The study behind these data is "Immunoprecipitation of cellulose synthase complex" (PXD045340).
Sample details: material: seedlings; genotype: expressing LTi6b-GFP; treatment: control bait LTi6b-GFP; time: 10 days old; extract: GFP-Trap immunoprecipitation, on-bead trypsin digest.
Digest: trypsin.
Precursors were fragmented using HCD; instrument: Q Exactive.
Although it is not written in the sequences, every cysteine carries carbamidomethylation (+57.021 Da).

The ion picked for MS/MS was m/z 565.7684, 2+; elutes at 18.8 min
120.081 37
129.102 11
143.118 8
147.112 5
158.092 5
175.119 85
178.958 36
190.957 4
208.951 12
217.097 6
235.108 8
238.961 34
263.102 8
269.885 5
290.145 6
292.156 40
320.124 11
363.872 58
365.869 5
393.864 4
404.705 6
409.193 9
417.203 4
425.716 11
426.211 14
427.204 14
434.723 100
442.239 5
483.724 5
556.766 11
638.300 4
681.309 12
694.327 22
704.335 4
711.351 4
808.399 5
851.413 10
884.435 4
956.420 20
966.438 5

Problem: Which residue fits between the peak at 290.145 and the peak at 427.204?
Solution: The separation is 137.059, consistent with histidine (H) at residue mass 137.059.

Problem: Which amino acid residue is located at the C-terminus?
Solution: Arginine, written R.

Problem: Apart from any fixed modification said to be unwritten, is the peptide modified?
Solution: Modifications to report: none.

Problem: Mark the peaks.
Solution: {"175.119": "y1 +R", "290.145": "y2 +D", "427.204": "y3 +H", "292.156": "y4 2+ +R", "434.723": "y7 2+ +GID", "263.102": "b2 +FD", "320.124": "b3 +G", "704.335": "b6 +IDR", "956.420": "b8 +HD", "158.092": "y1-NH3", "409.193": "y3-H2O", "681.309": "y5-NH3", "851.413": "y7-NH3", "425.716": "y7-H2O 2+", "426.211": "y7-NH3 2+", "966.438": "y8-NH3", "483.724": "y8-NH3 2+", "235.108": "a2", "556.766": "precursor-H2O 2+", "442.239": "int. GIDR", "120.081": "imm. F"}

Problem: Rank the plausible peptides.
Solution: FDGIDRHDR
Reliability: very strong, 99%

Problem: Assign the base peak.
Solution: m/z 434.723, ion y7 2+, the last 7 residues (GIDRHDR), charge 2+.